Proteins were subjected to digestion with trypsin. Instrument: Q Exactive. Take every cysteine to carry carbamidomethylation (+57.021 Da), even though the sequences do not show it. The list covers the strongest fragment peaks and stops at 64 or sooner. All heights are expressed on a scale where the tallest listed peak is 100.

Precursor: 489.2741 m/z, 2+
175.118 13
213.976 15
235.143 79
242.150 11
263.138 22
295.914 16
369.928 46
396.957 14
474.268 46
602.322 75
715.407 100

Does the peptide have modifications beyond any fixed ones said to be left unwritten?
No.

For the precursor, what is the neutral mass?
The calculation (m/z − 1.00728) × 2 returns 976.534 Da.

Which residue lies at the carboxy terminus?
Arginine, i.e. R.

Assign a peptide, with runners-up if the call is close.
VYLQEIGR, firm

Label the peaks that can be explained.
y1	175.12
y4	474.27
y5	602.32
y6	715.41
b2	263.14
a2	235.14
int LQ	242.15

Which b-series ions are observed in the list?
b2.

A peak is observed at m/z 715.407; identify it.
The ion y6 gives the peak at m/z 715.407; it corresponds to the last 6 residues (LQEIGR), charge 1+.